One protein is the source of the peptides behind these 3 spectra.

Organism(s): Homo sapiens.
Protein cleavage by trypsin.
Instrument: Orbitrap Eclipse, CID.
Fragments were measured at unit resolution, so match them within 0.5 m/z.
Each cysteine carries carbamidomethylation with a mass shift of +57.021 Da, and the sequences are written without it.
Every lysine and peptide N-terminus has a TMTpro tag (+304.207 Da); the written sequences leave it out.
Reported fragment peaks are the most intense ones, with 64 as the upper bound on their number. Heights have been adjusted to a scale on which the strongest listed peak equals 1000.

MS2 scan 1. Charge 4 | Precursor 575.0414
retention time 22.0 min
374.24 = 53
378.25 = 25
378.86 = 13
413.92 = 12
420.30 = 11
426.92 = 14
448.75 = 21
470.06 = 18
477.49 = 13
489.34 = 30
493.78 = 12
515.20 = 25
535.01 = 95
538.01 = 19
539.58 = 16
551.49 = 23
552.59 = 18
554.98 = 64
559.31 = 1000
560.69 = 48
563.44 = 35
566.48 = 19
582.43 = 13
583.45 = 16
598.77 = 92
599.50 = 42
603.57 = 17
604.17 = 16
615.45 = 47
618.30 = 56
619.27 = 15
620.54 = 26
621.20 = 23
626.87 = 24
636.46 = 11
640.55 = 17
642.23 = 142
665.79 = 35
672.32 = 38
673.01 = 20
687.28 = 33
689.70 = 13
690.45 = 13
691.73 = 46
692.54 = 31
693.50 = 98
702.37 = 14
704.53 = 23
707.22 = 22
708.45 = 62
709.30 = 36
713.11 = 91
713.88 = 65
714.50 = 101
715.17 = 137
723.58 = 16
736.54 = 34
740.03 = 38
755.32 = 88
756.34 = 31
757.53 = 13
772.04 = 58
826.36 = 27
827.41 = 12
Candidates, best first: {"DKTDGAM(+15.99)QAHEDAQR": "secure"}
Fragment matches: 374.24 -> y3 | 489.34 -> y4 | 535.01 -> b4++ | 598.77 -> b6++ | 615.45 -> y11++ | 618.30 -> y5 | 619.27 -> y5 M+1 | 642.23 -> b12+++ | 714.50 -> y13-H2O++ | 755.32 -> y6 | 756.34 -> y6 M+1 | 826.36 -> y7 | 827.41 -> y7 M+1

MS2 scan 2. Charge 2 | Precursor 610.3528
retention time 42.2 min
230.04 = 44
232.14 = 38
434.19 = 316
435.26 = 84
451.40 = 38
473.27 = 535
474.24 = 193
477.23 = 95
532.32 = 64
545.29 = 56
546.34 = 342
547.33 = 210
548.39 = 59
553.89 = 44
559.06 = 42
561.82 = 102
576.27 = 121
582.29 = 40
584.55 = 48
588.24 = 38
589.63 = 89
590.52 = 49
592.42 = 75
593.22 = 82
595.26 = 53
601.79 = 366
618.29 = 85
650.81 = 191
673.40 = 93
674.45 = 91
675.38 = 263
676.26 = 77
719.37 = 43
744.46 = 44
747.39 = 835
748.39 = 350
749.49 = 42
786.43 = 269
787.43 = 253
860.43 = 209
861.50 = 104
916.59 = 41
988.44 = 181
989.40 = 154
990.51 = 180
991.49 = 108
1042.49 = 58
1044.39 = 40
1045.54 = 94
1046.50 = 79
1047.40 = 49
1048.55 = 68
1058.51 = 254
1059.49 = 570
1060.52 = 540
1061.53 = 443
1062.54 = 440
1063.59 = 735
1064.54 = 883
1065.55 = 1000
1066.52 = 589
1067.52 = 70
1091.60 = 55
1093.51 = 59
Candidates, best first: {"ELAELQGR": "secure"}
Fragment matches: 232.14 -> y2 | 434.19 -> b1 | 435.26 -> b1 M+1 | 473.27 -> y4 | 474.24 -> y4 M+1 | 547.33 -> b2 | 548.39 -> b2 M+1 | 601.79 -> precursor-H2O++ | 618.29 -> b3 | 673.40 -> y6 | 719.37 -> a4 | 747.39 -> b4 | 748.39 -> b4 M+1 | 786.43 -> y7 | 860.43 -> b5 | 861.50 -> b5 M+1 | 988.44 -> b6 | 1045.54 -> b7 | 1046.50 -> b7 M+1

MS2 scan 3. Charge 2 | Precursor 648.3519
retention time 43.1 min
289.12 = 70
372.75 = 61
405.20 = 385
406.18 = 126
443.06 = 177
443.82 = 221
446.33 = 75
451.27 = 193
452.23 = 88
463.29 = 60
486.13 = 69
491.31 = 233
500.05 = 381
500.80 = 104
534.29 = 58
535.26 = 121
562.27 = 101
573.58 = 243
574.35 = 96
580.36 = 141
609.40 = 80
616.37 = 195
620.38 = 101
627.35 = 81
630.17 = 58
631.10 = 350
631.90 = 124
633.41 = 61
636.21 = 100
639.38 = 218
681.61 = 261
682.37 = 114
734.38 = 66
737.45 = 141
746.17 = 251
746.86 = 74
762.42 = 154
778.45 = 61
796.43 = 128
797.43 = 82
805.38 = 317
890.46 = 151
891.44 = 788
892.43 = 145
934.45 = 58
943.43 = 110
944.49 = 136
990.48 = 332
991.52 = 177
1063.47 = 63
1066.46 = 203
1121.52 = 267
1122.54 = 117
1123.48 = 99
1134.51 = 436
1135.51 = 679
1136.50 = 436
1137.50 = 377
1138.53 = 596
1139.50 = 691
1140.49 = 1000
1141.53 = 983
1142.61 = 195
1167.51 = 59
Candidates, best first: {"GEASLEVMR": "secure"}
Fragment matches: 289.12 -> y2-NH3 | 405.20 -> y3 | 406.18 -> y3 M+1 | 463.29 -> a2 | 491.31 -> b2 | 562.27 -> b3 | 639.38 -> precursor-H2O++ | 762.42 -> b5 | 805.38 -> y7 | 891.44 -> b6 | 892.43 -> b6 M+1 | 934.45 -> y8 | 990.48 -> b7 | 991.52 -> b7 M+1 | 1121.52 -> b8 | 1122.54 -> b8 M+1

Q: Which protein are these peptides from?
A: Rootletin (CROCC, Q5TZA2).